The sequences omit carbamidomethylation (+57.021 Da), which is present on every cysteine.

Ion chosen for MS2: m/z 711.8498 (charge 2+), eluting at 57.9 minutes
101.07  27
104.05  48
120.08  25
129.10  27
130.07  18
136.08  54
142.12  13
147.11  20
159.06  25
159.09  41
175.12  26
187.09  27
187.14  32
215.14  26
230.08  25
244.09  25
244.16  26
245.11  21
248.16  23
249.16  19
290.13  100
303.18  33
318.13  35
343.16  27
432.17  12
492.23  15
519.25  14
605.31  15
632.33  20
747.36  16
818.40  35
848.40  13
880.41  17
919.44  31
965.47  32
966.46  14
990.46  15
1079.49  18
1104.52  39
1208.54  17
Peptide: ITDQFADLAEGSR
Assignment confidence: 0.99
PTMs: none
Molecular formula: C60H95N17O23
Error: +4.5 ppm
Matched intensity: 29%
Observed mass: 1421.685 Da
Fragment ions:
Q immonium: 101.07
F immonium: 120.08
y1: 175.12
a2: 187.14
b2: 215.14
y5: 519.25
y6: 632.33
y7: 747.36
y8: 818.40
y9: 965.47
b10: 1104.52
y11: 1208.54

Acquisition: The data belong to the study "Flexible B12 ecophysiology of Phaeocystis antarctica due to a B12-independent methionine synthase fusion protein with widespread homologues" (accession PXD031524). The sample was taken from Phaeocystis antarctica. The study examines how the Antarctic haptophyte Phaeocystis antarctica responds to a matrix of iron and vitamin B12 conditions, testing whether it requires B12. Cultures were analysed by label-free shotgun proteomics with proteogenomics, which detected a B12-independent methionine synthase fusion protein (MetE-fusion). The peptides come from proteins digested with trypsin. The data come from Q Exactive.